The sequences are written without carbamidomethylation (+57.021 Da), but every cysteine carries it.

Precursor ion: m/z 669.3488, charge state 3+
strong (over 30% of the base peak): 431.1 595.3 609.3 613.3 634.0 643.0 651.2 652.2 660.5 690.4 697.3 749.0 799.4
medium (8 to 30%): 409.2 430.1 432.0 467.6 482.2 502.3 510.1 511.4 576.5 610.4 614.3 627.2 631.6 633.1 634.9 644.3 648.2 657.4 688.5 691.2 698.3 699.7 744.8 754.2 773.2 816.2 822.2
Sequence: EDIAAILEQAETIVTDFK (90%)
Formula: C89H144N20O32
Theoretical neutral mass: 2005.0256 Da
Cleavages seen: 7 of 17
Organism: Eubacterium limosum
Peak assignments: 409.2 y3+ | 482.2 b5-H2O+ | 510.1 y4+ | 576.5 y10++ | 609.3 y5+ | 610.4 y5+ iso1 | 613.3 b6+ | 614.3 b6+ iso1 | 634.0 b12-H2O++ | 643.0 b12++ | 690.4 b13-H2O++ | 697.3 y12++ | 699.7 b13++ | 749.0 b14++ | 754.2 y13++ | 799.4 b15++

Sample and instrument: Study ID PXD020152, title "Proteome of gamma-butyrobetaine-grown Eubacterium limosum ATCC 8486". The biological source of the sample is Eubacterium limosum. Experimental condition: strain: ATCC 8486; genome: CP019962.1; material: cells; treatment: gamma-butyrobetaine as growth substrate; dose: 50 mM; medium: defined anaerobic low salt medium. Protease for the digest: trypsin. The instrument was Orbitrap Fusion. Fragment masses are of low resolution, good to about 0.5 m/z.